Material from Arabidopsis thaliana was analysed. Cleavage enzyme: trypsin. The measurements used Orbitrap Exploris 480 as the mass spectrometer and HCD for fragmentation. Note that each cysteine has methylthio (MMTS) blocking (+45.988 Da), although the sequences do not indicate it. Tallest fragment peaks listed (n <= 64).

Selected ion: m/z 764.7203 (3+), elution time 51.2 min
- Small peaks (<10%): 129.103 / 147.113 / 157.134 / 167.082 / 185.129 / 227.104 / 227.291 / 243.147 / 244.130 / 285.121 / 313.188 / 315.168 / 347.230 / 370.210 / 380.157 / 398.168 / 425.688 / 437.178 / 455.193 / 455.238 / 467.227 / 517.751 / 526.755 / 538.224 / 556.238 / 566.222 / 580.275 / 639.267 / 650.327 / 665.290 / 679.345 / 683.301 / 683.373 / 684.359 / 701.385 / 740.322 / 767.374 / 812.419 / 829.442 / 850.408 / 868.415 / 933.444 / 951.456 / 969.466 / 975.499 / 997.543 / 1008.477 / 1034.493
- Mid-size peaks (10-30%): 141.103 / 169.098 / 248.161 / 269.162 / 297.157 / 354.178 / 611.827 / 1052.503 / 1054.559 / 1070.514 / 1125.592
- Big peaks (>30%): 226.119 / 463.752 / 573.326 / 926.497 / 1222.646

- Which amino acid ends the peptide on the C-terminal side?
  Lysine [K].

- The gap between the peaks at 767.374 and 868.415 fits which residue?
  For a gap of 101.041, the match is threonine (T), with residue mass 101.048.

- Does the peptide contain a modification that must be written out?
  No reportable modification.

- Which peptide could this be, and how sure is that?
  LAQGPGGGETTTPAGAPQQPEVTK
How sure: near certain

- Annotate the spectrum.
  926.497 [y8], 573.326 [y5], 226.119 [internal-PQ], 463.752 [y8++], 1222.646 [y12], 1054.559 [y10], 611.827 [y12++], 297.157 [internal-APQ], 354.178 [internal-PQQ], 1052.503 [b12-H2O], 169.098 [internal-PA], 141.103 [internal-PA-CO], 1070.514 [b12], 1125.592 [y11], 248.161 [y2], 701.385 [y6], 951.456 [b11-H2O], 313.188 [b3], 185.129 [b2], 684.359 [y6-NH3], 767.374 [b9], 997.543 [y9], 829.442 [y7], 679.345 [internal-PQQPEV], 580.275 [internal-PQQPE], 370.210 [b4], 455.238 [y8-NH3++], 157.134 [a2], 147.113 [y1], 398.168 [internal-PGGGE], 683.373 [y6-H2O], 227.104 [internal-PE], 969.466 [b11], 347.230 [y3], 868.415 [b10], 129.103 [y1-H2O], 850.408 [b10-H2O], 812.419 [y7-NH3]

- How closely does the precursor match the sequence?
  Theory gives m/z 764.7204; the error is then -0.1 ppm.

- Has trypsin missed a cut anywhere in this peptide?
  No missed cleavages.